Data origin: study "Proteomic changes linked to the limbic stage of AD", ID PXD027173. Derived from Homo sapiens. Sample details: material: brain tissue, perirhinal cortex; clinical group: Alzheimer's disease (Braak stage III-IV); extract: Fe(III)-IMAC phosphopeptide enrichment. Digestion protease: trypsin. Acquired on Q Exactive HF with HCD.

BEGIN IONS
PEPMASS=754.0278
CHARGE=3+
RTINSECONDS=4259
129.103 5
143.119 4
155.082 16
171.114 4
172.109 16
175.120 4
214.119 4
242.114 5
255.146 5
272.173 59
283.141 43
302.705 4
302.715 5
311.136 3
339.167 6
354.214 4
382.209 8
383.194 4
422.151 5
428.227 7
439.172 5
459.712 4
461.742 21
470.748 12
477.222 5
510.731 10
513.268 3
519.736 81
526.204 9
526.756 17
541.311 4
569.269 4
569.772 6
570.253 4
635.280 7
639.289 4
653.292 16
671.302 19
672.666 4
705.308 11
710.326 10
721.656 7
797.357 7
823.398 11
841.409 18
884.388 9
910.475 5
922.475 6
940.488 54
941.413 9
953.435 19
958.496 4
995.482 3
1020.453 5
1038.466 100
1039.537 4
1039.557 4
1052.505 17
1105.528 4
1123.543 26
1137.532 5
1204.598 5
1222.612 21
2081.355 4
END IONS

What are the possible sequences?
{"VAPGPSSGSTPGQVPGSSALSS(ph)PR": "confident, 98%"}

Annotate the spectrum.
1038.466 [y10], 519.736 [y10(2+)], 272.173 [y2], 940.488 [y10-H3PO4], 283.141 [int(PGQ)], 1123.543 [b13], 1222.612 [b14], 841.409 [b10], 155.082 [int(PG)], 653.292 [y13-NH3(2+)], 470.748 [y10-H3PO4(2+)], 823.398 [b10-H2O], 710.326 [y6], 510.731 [y10-H2O(2+)], 941.413 [y9], 526.204 [y4], 884.388 [y8], 382.209 [int(PGQV)], 797.357 [y7], 428.227 [y4-H3PO4], 569.772 [y11(2+)+i], 339.167 [int(PGPS)], 255.146 [y2-NH3], 242.114 [int(GPS)], 1137.532 [y11], 1020.453 [y10-H2O], 1204.598 [b14-H2O], 439.172 [y3], 171.114 [b2], 569.269 [y11(2+)], 639.289 [y5], 1039.557 [y11-H3PO4], 175.120 [y1], 1105.528 [b13-H2O], 143.119 [a2], 541.311 [y5-H3PO4], 995.482 [b12], 513.268 [int(PGSSAL)]

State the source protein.
Neuron navigator 1 (NAV1, Q8NEY1), residues 1361 to 1384.

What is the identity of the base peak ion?
The peak at m/z 1038.466 comes from y10, that is, the last 10 residues (PGSSALSSPR), charge 1+.